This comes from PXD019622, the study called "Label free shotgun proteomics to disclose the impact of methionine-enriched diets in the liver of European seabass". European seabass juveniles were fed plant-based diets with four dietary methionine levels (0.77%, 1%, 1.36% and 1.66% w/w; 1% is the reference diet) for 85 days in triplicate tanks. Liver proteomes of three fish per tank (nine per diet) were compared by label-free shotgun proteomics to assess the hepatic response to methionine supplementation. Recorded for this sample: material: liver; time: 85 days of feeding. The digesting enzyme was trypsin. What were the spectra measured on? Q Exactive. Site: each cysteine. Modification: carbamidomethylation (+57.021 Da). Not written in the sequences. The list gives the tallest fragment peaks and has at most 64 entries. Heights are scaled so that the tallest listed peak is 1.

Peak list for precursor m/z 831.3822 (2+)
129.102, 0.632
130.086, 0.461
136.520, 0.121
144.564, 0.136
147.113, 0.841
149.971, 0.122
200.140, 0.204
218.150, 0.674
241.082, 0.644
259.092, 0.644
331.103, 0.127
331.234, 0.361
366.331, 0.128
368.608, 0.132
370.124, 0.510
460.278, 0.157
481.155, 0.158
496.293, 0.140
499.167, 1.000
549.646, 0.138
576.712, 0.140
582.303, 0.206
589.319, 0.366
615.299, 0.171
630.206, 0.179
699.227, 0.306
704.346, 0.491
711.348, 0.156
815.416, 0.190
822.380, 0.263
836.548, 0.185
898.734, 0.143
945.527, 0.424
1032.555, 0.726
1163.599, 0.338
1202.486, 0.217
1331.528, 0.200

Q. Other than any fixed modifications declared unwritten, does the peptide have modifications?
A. Yes. Present: cyclisation to pyroglutamate on the N-terminus.

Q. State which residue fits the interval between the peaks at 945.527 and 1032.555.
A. For a gap of 87.028, the match is serine (S), with residue mass 87.032.

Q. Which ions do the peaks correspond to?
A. 129.10 [y1-H2O] | 130.09 [y1-NH3] | 147.11 [y1] | 200.14 [y2-H2O] | 218.15 [y2] | 241.08 [b2] | 259.09 [EE internal] | 331.23 [y3] | 370.12 [b3] | 460.28 [y4] | 481.16 [b4-H2O] | 499.17 [b4] | 582.30 [y10^2] | 589.32 [y5] | 630.21 [b5] | 699.23 [b6-H2O] | 704.35 [y6] | 711.35 [y12^2] | 815.42 [y7-NH3] | 822.38 [precursor-H2O^2] | 945.53 [y8] | 1032.56 [y9] | 1163.60 [y10] | 1202.49 [b10] | 1331.53 [b11]

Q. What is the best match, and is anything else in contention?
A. [Gln->pyro-Glu]-QEEEMSLKDEELAK
ID confidence: 99%

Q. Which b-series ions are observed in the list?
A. b2, b3, b4, b5, b10 and b11.

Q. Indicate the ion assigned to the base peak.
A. At m/z 499.167: b4, corresponding to the first 4 residues (QEEE), charge 1+.

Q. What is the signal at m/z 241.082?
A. The peak at m/z 241.082 is b2: the first 2 residues (QE), charge 1+.

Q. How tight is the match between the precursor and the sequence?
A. Compared with the calculated m/z (831.3824), the error amounts to -0.2 ppm.